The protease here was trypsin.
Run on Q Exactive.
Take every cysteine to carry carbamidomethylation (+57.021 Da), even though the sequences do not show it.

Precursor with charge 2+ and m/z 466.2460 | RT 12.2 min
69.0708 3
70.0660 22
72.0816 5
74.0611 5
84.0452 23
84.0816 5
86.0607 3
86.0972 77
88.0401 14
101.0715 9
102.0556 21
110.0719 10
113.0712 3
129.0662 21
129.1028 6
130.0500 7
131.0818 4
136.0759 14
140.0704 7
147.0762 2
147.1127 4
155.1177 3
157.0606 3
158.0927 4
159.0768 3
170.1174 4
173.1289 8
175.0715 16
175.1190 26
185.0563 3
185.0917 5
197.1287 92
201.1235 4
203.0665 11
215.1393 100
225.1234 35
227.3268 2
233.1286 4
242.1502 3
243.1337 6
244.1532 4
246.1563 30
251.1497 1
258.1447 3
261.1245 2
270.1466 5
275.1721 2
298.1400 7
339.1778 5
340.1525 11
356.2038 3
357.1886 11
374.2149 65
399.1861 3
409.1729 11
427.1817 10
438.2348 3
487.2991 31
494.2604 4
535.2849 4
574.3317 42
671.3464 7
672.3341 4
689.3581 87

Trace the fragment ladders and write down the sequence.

Neutral precursor mass: 930.477 Da, from m/z 466.2460 at charge 2+.

y series read C-terminus first; origin at water plus a proton (19.018):
y1 175.1190: +156.1012 = R
y2 246.1563: +71.0373 = A
y3 374.2149: +128.0586 = Q
y4 487.2991: +113.0842 = L/I
y5 574.3317: +87.0326 = S
y6 689.3581: +115.0264 = D
From the final y ion to the full peptide (MH+): 242.13 = maybe E + L/I, or K + N; order not shown

Combined: <242.13>DSLQAR. These steps give only the mass of each gap. I and L are not distinguished.

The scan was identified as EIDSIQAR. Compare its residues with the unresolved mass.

EI weighs 242.127, for the gap of 242.13.
Peptide mass: 930.477 Da (calculated).

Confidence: 99%
Explained peaks: [(84.0452, "E-H2O immonium"), (86.0972, "L/I immonium"), (88.0401, "D immonium"), (101.0715, "Q immonium"), (102.0556, "a(1)"), (158.0927, "y(1)-NH3"), (173.1289, "internal SI-CO"), (175.0715, "internal DS-CO"), (175.1190, "y(1)"), (185.0563, "internal DS-H2O"), (201.1235, "internal SI"), (203.0665, "internal DS"), (215.1393, "a(2)"), (225.1234, "b(2)-H2O"), (242.1502, "internal IQ"), (243.1337, "b(2)"), (244.1532, "y(4)^2+"), (246.1563, "y(2)"), (340.1525, "b(3)-H2O"), (356.2038, "y(3)-H2O"), (357.1886, "y(3)-NH3"), (374.2149, "y(3)"), (427.1817, "b(4)-H2O"), (487.2991, "y(4)"), (574.3317, "y(5)"), (671.3464, "y(6)-H2O"), (672.3341, "y(6)-NH3"), (689.3581, "y(6)")]